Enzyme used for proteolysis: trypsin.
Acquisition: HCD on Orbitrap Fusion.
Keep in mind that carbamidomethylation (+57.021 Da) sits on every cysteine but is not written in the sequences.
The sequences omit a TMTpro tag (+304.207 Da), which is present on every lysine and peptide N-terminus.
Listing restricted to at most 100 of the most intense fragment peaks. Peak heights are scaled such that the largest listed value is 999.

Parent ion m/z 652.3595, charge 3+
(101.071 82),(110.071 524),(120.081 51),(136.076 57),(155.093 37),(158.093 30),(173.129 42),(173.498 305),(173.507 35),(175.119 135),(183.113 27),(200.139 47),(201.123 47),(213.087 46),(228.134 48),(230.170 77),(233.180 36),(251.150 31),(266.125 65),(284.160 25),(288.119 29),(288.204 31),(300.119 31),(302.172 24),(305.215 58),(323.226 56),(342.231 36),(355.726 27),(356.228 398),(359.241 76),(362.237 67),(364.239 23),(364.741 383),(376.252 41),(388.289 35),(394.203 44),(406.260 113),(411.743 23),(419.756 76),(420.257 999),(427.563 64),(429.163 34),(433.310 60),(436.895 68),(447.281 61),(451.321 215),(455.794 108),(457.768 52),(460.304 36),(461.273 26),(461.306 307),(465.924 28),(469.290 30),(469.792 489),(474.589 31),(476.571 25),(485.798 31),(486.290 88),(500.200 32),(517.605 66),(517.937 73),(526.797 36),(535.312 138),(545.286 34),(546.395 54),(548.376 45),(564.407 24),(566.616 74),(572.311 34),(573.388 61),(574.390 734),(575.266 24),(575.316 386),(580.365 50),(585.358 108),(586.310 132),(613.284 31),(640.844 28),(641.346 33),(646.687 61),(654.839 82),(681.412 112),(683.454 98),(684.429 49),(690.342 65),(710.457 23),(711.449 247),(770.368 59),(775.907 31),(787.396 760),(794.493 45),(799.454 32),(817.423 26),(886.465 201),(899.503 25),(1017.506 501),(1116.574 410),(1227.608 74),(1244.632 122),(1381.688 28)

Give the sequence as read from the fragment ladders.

With a charge of 3+, the precursor at m/z 652.3595 amounts to 1954.057 Da as a neutral molecule.

Starting from water plus a proton (19.018), the y series reads from the C-terminus:
y1 175.119: +156.101 = R
y2 288.204: +113.085 = L/I
y3 359.241: +71.037 = A
y5 575.316: +216.075 = possibly D + T, or E + S
y6 690.342: +115.026 = D
y7 787.396: +97.054 = P
y8 886.465: +99.069 = V
y9 1017.506: +131.041 = M
y10 1116.574: +99.068 = V
y11 1244.632: +128.058 = Q
y12 1381.688: +137.056 = H
Gap from the last y ion to MH+: 573.38 = possibly L/I + R, after taking off the terminal +304.21

From a start of one proton (1.007), the b ions read from the N-terminal end:
b1 362.237: +361.230 = G with the terminal +304.21
b2 461.306: +99.069 = V
b3 574.390: +113.084 = L/I
b4 711.449: +137.059 = H

The steps fix GVLHQVMVPD(216.075 Da)ALR, where a mass stands for residues that they leave open. Mass does not tell L from I, so L stands for either.

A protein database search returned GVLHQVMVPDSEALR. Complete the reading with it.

- SE: calculated 216.075, observed 216.075
Calculated mass 1954.063 Da; observed 1954.057 Da.

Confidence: 99%
Assignments:
- 101.071: imm(Q)
- 110.071: imm(H)
- 158.093: y1-NH3
- 175.119: y1
- 200.139: internal QV-CO
- 213.087: internal PD
- 228.134: internal QV
- 251.150: internal LH
- 266.125: internal HQ
- 288.119: internal SEA
- 288.204: y2
- 300.119: internal PDS
- 305.215: tag ion
- 356.228: b4^2
- 359.241: y3
- 362.237: b1
- 394.203: y7^2
- 411.743: b5-NH3^2
- 420.257: b5^2
- 429.163: internal PDSE
- 433.310: a2
- 461.306: b2
- 469.792: b6^2
- 500.200: internal PDSEA
- 526.797: b7-NH3^2
- 535.312: b7^2
- 546.395: a3
- 574.390: b3
- 575.316: y5
- 613.284: internal PDSEAL
- 646.687: p-NH3^3
- 683.454: a4
- 690.342: y6
- 711.449: b4
- 770.368: y7-NH3
- 787.396: y7
- 886.465: y8
- 1017.506: y9
- 1116.574: y10
- 1227.608: y11-NH3
- 1244.632: y11
- 1381.688: y12